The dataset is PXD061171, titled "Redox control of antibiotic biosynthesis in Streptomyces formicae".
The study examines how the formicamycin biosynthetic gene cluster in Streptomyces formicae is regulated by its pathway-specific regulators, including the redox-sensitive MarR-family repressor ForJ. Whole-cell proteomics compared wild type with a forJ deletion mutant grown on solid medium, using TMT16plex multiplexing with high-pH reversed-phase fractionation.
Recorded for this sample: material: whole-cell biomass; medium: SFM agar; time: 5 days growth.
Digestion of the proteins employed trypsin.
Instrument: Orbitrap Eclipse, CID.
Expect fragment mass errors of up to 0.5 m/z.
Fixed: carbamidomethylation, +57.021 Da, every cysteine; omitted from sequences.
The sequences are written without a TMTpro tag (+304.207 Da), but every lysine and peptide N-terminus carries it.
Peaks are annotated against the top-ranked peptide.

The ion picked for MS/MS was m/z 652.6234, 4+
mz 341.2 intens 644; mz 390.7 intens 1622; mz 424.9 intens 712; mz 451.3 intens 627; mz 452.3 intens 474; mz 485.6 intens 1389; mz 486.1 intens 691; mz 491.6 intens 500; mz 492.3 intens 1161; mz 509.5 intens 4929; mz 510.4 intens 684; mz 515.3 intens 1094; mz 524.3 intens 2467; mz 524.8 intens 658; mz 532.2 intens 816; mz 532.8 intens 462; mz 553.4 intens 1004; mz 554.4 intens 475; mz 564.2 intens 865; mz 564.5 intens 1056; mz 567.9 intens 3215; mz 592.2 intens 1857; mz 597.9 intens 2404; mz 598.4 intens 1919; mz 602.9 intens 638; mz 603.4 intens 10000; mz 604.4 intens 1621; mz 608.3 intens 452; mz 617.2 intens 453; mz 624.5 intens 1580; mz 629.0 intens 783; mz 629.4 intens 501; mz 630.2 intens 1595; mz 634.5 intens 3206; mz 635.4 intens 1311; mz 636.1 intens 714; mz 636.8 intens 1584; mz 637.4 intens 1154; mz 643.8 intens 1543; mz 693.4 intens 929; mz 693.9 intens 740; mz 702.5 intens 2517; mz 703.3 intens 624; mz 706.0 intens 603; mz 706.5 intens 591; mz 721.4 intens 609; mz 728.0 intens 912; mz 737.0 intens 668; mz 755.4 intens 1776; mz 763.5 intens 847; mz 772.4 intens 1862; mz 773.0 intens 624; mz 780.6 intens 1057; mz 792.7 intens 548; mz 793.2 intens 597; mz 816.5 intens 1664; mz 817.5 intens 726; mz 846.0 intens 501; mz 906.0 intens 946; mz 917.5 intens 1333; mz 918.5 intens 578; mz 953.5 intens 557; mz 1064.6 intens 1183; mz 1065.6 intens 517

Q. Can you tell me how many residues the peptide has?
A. A total of 23 residues.

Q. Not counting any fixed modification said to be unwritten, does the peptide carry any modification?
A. No reportable modification.

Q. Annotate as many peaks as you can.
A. 492.3 (y4) | 702.5 (y6 +PI) | 816.5 (y7 +N) | 917.5 (y8 +T) | 1064.6 (y9 +F) | 532.8 (y9(2+)) | 341.2 (b4(2+)) | 780.6 (b5 +V) | 390.7 (b5(2+)) | 524.3 (b8(2+) +PGL) | 636.8 (b11(2+) +PGA) | 693.4 (b12(2+) +L) | 737.0 (b13(2+) +S) | 846.0 (b15(2+) +AF) | 953.5 (b17(2+) +TN) | 602.9 (y11-H2O(2+)) | 728.0 (b13-H2O(2+)) | 763.5 (b14-H2O(2+) or b5-NH3) | 703.3 (y6 isotope) | 817.5 (y7 isotope) | 918.5 (y8 isotope) | 1065.6 (y9 isotope)

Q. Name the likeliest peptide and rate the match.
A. HAPAVPGLPGALSAFTNPIFLGR
Conf.: confident
Other possibilities: nothing close